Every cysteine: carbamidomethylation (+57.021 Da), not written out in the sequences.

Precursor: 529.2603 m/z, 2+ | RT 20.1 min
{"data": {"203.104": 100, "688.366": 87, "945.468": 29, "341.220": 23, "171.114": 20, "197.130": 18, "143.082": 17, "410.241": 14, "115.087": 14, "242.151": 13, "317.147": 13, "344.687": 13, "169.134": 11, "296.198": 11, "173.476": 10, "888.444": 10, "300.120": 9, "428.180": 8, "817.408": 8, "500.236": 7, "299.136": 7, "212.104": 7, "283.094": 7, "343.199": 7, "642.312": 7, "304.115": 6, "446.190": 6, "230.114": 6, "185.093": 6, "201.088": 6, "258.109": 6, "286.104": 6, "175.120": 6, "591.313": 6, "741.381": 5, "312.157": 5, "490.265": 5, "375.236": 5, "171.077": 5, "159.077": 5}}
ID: AASTDPVVNPS
Estimated confidence: 0.99
PTMs: none | Formula: C44H72N12O18 | Bond coverage: 6 of 10 | Taxon: Nitratidesulfovibrio vulgaris
Interpreted peaks: {"a2": 115.087, "b2": 143.082, "y2-H2O": 185.093, "y2": 203.104, "b3-H2O": 212.104, "b3": 230.114, "internal-STD-H2O": 286.104, "internal-PVV": 296.198, "y3-H2O": 299.136, "y3-NH3": 300.120, "internal-STD": 304.115, "internal-DPV": 312.157, "y3": 317.147, "internal-PVVN": 410.241, "b5-H2O": 428.180, "b5": 446.190, "b7": 642.312, "b8": 741.381}

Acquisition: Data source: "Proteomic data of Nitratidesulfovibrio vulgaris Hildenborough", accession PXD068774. The sample under study is from Nitratidesulfovibrio vulgaris str. Hildenborough. Sample conditions: strain: Hildenborough DSM 644; material: whole cell pellet; treatment: no sulfamethoxazole; dose: 0 µM; medium: hydrogen, acetate, sulfate; time: day 31, late stationary phase; extract: tryptic digest of crude extract. Protease: trypsin. Spectra from Orbitrap Fusion, fragmentation method HCD.